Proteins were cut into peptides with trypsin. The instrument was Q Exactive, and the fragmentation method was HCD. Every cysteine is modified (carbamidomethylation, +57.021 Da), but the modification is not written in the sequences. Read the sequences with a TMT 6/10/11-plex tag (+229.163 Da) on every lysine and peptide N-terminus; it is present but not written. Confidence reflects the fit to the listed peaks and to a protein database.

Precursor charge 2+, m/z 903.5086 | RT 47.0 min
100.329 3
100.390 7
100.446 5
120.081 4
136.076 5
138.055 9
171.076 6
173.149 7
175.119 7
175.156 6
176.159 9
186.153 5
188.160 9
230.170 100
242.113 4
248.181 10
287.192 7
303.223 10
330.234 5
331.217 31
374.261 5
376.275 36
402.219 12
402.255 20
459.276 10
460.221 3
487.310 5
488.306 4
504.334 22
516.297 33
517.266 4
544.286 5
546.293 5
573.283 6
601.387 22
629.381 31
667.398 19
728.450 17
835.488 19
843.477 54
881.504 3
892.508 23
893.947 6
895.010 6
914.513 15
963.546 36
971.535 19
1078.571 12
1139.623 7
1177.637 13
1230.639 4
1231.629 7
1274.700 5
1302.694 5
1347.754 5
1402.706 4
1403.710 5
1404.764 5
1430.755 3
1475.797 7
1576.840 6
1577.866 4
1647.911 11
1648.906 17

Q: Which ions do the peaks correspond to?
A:
- y1 +K, 376.275
- y2 +Q, 504.334
- y3 +Y, 667.398
- y5 +PA, 835.488
- y6 +G, 892.508
- y7 +A, 963.546
- y8 +D, 1078.571
- y9 +V, 1177.637
- y11 +GI, 1347.754
- y12 +G, 1404.764
- y13 +A, 1475.797
- b1 +T, 331.217
- b2 +A, 402.255
- b3 +G, 459.276
- b4 +G, 516.297
- b5 +I, 629.381
- b6 +V, 728.450
- b7 +D, 843.477
- b8 +A, 914.513
- b9 +G, 971.535
- b11 +PA, 1139.623
- b12 +Y, 1302.694
- b13 +Q, 1430.755
- y2-17, 487.310
- a1, 303.223
- a2, 374.261
- a4, 488.306
- a5, 601.387
- a12, 1274.700
- internal-PAYQ, 460.221
- imm Y, 136.076
- cleaved tag, 230.170

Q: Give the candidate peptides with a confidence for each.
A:
- TAGGIVDAGPAYQK, confident

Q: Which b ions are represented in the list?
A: b1, b2, b3, b4, b5, b6, b7, b8, b9, b11, b12 and b13.